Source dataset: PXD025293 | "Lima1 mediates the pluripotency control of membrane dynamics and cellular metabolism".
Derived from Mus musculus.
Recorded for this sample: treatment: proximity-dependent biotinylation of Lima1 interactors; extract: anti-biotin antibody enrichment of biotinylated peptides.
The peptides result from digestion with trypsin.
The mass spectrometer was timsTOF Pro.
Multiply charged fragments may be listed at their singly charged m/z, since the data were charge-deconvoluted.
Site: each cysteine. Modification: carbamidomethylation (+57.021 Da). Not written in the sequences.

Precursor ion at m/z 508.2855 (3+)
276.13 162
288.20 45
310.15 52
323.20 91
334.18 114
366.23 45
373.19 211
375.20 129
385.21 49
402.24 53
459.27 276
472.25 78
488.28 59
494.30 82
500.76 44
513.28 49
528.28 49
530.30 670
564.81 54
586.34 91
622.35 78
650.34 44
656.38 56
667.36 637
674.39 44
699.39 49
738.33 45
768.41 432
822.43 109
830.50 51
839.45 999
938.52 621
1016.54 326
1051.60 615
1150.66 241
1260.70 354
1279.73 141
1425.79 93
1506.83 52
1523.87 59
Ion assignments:
y3 +LNR 402.24
y4 +G 459.27
y5 +A 530.30
y6 +H 667.36
y6++ 334.18
y7 +T 768.41
y8 +A 839.45
y9 +V 938.52
y10 +L 1051.60
y11 +V 1150.66
y13 +FQ 1425.79
b3 +PFQ 373.19
b4 +V 472.25
y5-NH3 513.28
y6-NH3 650.34
y12-H2O 1260.70
internal-FQ 276.13
internal-ATH 310.15
internal-FQV 375.20
internal-FQVL 488.28
Likeliest peptide: PFQVLVATHAGLNR, 0.99
PTMs: none
Calculated monoisotopic mass: 1521.8416 Da
Precursor mass error: -4.5 ppm
Share of listed intensity explained: 79%
Bond coverage: 10 of 13
Species: Mus musculus
Cleavage: one end was not made by the enzyme